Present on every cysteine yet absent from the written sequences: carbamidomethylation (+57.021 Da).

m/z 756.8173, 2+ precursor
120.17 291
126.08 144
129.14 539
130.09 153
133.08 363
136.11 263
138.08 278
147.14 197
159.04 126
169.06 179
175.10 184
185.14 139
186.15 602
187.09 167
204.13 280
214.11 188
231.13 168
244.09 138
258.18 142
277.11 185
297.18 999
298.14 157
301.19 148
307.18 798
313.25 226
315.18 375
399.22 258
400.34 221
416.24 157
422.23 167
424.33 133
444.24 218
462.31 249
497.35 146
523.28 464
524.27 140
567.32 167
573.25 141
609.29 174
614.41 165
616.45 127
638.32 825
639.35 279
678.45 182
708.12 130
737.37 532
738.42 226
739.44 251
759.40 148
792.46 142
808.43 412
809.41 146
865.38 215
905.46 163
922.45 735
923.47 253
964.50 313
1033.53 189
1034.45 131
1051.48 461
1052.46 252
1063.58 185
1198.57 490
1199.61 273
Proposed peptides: {"EGQFENAVDTDCK": 0.99}
Formula: C61H93N17O26S | Intensity explained: 59% | Backbone bonds with an ion: 11 of 12 | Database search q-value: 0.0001 | Measured neutral mass: 1511.620 Da
Explained peaks:
m/z 120.17: Imm-F
m/z 129.14: y1-18
m/z 147.14: y1
m/z 159.04: a2
m/z 169.06: b2-18
m/z 187.09: b2
m/z 297.18: b3-18
m/z 307.18: y2
m/z 315.18: b3
m/z 422.23: y3
m/z 444.24: b4-18
m/z 462.31: b4
m/z 523.28: y4
m/z 524.27: y4 isotope
m/z 573.25: b5-18
m/z 638.32: y5
m/z 639.35: y5 isotope
m/z 737.37: y6
m/z 738.42: y6 isotope
m/z 759.40: b7-17
m/z 808.43: y7
m/z 809.41: y7 isotope
m/z 905.46: y8-17
m/z 922.45: y8
m/z 923.47: y8 isotope
m/z 1051.48: y9
m/z 1052.46: y9 isotope
m/z 1198.57: y10
m/z 1199.61: y10 isotope

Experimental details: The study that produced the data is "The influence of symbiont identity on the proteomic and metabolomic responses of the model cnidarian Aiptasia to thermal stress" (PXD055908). The biological source of the sample is Exaiptasia diaphana. Experimental condition: material: host tissue fraction (symbionts removed). Protein cleavage by trypsin. Spectra from Orbitrap Fusion Lumos, fragmentation method HCD. Fragment tolerance: 0.5 m/z.